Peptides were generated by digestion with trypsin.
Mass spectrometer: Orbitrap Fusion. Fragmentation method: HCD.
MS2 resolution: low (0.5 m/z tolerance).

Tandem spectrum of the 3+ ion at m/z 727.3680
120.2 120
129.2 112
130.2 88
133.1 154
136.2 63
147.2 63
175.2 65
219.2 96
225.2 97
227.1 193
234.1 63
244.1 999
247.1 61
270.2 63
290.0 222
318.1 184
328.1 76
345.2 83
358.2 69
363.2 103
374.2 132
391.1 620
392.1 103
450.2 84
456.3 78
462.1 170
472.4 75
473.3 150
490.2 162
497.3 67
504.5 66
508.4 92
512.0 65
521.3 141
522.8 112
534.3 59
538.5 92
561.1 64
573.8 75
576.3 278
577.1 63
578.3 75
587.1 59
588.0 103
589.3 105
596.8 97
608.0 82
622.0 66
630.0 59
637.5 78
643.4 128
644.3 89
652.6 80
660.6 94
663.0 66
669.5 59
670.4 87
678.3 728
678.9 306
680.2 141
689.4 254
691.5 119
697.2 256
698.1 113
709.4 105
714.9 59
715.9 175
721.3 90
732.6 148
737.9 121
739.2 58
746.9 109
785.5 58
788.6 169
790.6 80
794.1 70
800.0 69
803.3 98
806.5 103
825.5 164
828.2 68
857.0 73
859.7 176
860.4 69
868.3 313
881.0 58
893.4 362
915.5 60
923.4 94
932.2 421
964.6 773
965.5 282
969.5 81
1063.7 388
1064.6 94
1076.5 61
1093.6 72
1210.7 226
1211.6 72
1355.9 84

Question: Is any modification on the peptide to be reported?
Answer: None.

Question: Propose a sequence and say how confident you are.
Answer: MWKNQHPPGNMAVLVNSTR
Confidence in the match: 99%

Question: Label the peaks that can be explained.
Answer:
- y1, 175.2
- b2, 318.1
- y3, 363.2
- y5, 576.3
- y12(2+), 630.0
- b5-18, 670.4
- y13(2+), 678.3
- y6, 689.4
- b12(2+), 697.2
- y7, 788.6
- b14-18(2+), 794.1
- b14(2+), 803.3
- b6, 825.5
- y16(2+), 868.3
- y17(2+), 932.2
- b9, 1076.5